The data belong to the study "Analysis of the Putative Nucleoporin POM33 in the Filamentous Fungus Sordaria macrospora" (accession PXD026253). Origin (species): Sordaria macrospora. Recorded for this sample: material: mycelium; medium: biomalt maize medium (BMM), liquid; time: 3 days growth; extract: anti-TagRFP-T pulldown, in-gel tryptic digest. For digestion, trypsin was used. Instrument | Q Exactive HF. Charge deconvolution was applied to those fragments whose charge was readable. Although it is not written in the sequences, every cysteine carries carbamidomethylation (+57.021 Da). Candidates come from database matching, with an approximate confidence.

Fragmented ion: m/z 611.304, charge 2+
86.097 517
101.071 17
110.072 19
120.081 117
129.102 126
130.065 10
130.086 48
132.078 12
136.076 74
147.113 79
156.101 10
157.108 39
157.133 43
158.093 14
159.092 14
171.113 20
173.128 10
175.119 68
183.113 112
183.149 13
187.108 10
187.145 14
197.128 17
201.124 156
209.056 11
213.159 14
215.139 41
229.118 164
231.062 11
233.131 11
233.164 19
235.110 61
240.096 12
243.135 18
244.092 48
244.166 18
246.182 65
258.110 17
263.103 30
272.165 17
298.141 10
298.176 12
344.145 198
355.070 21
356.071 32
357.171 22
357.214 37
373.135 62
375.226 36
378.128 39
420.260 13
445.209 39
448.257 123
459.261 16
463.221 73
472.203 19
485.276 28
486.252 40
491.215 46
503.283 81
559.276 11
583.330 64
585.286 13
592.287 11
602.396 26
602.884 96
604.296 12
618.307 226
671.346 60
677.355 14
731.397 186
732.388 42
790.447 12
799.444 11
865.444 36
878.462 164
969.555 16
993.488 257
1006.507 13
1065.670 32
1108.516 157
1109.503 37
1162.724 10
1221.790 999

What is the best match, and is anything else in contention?
LDDFIDQEVK, almost certain

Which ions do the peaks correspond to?
86.10 = L/I immonium, 993.49 = y_8+, 618.31 = y_5+, 344.15 = b_3+, 731.40 = y_6+, 229.12 = b_2+, 878.46 = y_7+, 1108.52 = y_9+, 201.12 = a_2+, 129.10 = y_1-H2O+, 120.08 = F immonium, 503.28 = y_4+, 147.11 = y_1+, 463.22 = a_4+, 246.18 = y_2+, 373.14 = internal DQE, 235.11 = internal DF-CO, 244.09 = internal DQ, 130.09 = y_1-NH3+, 491.22 = b_4+, 486.25 = y_4-NH3+, 378.13 = internal DDF, 357.21 = y_3-H2O+, 375.23 = y_3+, 263.10 = internal DF, 485.28 = y_4-H2O+, 472.20 = internal DQEV, 258.11 = internal QE, 101.07 = Q immonium, 604.30 = b_5+, 240.10 = internal QE-H2O, 231.06 = internal DD

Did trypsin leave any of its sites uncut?
Missed cleavages: none.

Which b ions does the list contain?
b2, b3, b4 and b5.

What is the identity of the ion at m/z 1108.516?
The ion y_9+ accounts for m/z 1108.516: the last 9 residues (DDFIDQEVK), charge 1+.